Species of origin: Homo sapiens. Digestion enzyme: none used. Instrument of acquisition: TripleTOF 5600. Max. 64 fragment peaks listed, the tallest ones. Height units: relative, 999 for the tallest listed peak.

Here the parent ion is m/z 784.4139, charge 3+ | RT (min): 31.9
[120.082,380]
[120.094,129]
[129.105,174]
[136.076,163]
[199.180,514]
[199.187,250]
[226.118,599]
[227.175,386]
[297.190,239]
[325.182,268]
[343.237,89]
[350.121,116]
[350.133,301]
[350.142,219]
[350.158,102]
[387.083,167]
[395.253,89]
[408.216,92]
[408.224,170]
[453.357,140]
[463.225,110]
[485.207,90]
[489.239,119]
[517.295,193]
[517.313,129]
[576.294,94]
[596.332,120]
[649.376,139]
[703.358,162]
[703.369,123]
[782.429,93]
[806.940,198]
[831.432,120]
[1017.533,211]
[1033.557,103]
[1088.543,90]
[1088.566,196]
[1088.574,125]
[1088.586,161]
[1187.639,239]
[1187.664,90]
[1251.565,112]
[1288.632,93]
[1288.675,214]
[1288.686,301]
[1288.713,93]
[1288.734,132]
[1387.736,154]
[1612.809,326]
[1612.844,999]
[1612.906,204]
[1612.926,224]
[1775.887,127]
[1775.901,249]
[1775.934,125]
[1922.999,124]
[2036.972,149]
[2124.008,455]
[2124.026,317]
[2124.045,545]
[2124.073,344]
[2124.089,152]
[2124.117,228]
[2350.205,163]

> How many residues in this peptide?
22 residues in total.

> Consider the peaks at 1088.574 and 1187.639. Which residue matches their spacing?
The interval measures 99.065 and matches valine (V), residue mass 99.068.

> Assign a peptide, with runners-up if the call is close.
  LISDFYPGAVTVAWKADSSPVK: 99%

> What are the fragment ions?
y16 = 1612.844, internal PGA = 226.118, a2 = 199.180, b2 = 227.175, imm(F) = 120.082, internal SDF = 350.133, y12 = 1288.686, y11 = 1187.639, y9 = 1017.533, y16^2 = 806.940, y5 = 517.295, imm(Y) = 136.076, y7 = 703.358, y13 = 1387.736, y10 = 1088.574, y17 = 1775.934, y18 = 1922.999, b5 = 576.294, y3 = 343.237